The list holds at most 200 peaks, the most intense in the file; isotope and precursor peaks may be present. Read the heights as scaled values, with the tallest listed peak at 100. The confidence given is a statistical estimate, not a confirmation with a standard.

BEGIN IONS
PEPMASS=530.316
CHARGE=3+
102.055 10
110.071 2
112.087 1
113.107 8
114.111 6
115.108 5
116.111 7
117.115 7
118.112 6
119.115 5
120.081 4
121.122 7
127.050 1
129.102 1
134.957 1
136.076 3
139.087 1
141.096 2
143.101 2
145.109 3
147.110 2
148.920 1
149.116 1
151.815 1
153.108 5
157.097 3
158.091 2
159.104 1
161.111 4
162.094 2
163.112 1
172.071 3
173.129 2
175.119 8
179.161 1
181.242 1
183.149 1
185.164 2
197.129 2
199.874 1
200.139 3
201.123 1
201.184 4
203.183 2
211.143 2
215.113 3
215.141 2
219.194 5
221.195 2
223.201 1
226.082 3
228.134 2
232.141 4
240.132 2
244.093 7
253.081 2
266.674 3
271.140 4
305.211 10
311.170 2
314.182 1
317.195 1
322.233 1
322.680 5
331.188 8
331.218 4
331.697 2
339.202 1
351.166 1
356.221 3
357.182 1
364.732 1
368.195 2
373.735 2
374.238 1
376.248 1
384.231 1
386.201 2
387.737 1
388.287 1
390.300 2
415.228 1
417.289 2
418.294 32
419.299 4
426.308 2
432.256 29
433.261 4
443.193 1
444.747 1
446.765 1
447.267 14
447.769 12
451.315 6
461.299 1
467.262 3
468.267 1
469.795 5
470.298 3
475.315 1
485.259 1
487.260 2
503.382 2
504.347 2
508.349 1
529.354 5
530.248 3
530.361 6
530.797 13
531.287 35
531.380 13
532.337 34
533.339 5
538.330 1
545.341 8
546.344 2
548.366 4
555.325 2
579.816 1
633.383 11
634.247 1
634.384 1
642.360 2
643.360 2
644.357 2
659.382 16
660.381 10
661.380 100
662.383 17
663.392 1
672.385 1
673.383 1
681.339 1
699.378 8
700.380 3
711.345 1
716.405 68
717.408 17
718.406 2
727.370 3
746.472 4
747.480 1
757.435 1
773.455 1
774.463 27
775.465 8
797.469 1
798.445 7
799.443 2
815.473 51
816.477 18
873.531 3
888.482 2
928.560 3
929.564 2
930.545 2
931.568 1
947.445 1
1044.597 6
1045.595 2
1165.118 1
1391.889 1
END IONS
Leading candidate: (+304.21)-LNEIVGNITVGR (0.99)
Molecular formula: C62[13C]7H121N20[15N]O21
Calculated mass: 1587.9251 Da
Protein match: Fungal lipase-type domain-containing protein (PHATR_43856, B5Y4J7)
Precursor neutral mass: 1587.926 Da
Order not shown by the fragments: T9-V10
Assignments:
102.06 immonium E
112.09 immonium R-NH3
113.11 reporter ion
114.11 reporter ion
115.11 reporter ion
116.11 reporter ion
117.12 reporter ion
118.11 reporter ion
119.12 reporter ion
121.12 reporter ion
129.10 int(VG-CO)
157.10 int(VG)
158.09 y1-NH3
172.07 int(GN)
173.13 int(TV-CO)
175.12 y1
200.14 int(NI-CO)
201.12 int(TV)
215.11 y2-NH3
226.08 int(NE-H2O)
228.13 int(NI)
232.14 y2
244.09 int(NE)
271.14 int(VGN)
305.21 tag ion
314.18 y3-NH3
386.20 int(GNIT)
390.30 a1
415.23 y4-NH3
418.29 b1
419.30 b1 iso1
432.26 y4
433.26 y4 iso1
504.35 a2
532.34 b2
533.34 b2 iso1
545.34 y5
546.34 y5 iso1
633.38 a3
634.38 a3 iso1
642.36 y6-NH3
643.36 y6-NH3 iso1
644.36 b3-NH3
659.38 y6
660.38 y6 iso1
661.38 b3
662.38 b3 iso1
663.39 b3 iso2
699.38 y7-NH3
700.38 y7-NH3 iso1
716.41 y7
717.41 y7 iso1
718.41 y7 iso2
746.47 a4
747.48 a4 iso1
757.44 b4-NH3
774.46 b4
775.47 b4 iso1
797.47 y8-H2O
798.45 y8-NH3
799.44 y8-NH3 iso1
815.47 y8
816.48 y8 iso1
873.53 b5
928.56 y9
929.56 y9 iso1
930.55 b6
1044.60 b7
1045.60 b7 iso1

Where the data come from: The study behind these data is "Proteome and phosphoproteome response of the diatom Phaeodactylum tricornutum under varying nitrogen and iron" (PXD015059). The sample is from Phaeodactylum tricornutum. The protease used was trypsin. Which instrument? LTQ Orbitrap Velos.